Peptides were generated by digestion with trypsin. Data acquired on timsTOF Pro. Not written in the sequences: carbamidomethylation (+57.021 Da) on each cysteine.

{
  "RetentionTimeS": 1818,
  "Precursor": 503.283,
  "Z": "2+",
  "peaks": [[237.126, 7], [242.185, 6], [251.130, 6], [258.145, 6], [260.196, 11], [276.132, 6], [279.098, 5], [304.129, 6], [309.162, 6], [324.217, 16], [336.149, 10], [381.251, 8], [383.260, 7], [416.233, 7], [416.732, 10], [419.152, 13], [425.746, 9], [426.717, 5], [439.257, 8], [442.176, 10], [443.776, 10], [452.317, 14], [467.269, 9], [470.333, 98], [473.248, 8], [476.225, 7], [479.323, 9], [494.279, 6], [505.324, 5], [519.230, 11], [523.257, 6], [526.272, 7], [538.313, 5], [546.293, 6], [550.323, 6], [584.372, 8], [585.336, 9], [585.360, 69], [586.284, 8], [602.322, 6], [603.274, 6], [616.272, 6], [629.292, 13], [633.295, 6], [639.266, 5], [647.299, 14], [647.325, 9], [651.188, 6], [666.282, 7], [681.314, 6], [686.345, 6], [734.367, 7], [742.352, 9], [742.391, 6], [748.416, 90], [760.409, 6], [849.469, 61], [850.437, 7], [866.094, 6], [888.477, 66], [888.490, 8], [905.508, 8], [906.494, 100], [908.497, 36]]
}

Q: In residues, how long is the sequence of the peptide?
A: Its length is 9 residues.

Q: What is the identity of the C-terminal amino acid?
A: Lysine (K)

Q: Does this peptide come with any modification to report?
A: Yes, the following: deamidation on N5.

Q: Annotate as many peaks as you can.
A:
mz,ion
906.494,y8
470.333,y4
748.416,y6
585.360,y5
888.477,y8-H2O
849.469,y7
260.196,y2
416.732,y7-NH3 2+
439.257,int. N[Deamidated]PLL
416.233,y7-H2O 2+
494.279,p-H2O 2+
633.295,b6
242.185,y2-H2O
258.145,b3
279.098,int. YN[Deamidated]

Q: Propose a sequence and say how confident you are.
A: VGTYN[Deamidated]PLLK - almost certain, 99%